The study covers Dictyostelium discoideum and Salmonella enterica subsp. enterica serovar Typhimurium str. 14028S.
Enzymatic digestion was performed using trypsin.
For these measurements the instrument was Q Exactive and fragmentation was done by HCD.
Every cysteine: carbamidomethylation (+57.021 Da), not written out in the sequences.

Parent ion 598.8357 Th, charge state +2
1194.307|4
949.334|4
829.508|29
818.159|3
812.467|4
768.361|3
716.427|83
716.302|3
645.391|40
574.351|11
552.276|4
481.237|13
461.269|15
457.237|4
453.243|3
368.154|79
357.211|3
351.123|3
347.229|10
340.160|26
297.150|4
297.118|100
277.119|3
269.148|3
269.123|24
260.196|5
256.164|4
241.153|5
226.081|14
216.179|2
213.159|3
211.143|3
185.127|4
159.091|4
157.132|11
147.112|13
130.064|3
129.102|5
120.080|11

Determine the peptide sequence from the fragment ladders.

The precursor at m/z 598.8357, charge 2+, has a neutral mass of 1195.657 Da.

y-ion ladder, read starting at the C-terminus, from H2O plus a proton (19.018):
y1 147.112: +128.094 = K
y2 260.196: +113.084 = L/I
y3 347.229: +87.033 = S
y4 461.269: +114.040 = N
y5 574.351: +113.082 = L/I
y6 645.391: +71.040 = A
y7 716.427: +71.036 = A
y8 829.508: +113.081 = L/I
Intact peptide (MH+) less the final y ion: 367.16 = a gap that this step does not resolve

b series, N-terminal end first, starting from the mass of a proton (1.007):
b? 226.081: +225.074 = a gap that this step does not resolve
b? 297.118: +71.037 = A
b? 368.154: +71.036 = A
b? 481.237: +113.083 = L/I
b? 552.276: +71.039 = A

That gives [225.074 Da]AALAALNSLK; these steps do not settle the rest. Mass does not tell L from I, so L stands for either.

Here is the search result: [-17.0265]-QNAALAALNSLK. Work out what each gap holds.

225.074 Da is [-17.0265]-QN, whose residues add up to 225.075.
Calculated mass 1195.656 Da; observed 1195.657 Da.

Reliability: 99%
Labelled peaks: 147.112 is y1, 260.196 is y2, 347.229 is y3, 461.269 is y4, 574.351 is y5, 645.391 is y6, 716.427 is y7, 829.508 is y8, 226.081 is b2, 297.118 is b3, 368.154 is b4, 481.237 is b5, 552.276 is b6, 129.102 is y1-H2O, 351.123 is b4-NH3, 269.123 is a3, 340.160 is a4, 453.243 is a5, 157.132 is internal AL-CO, 185.127 is internal AL, 256.164 is internal AAL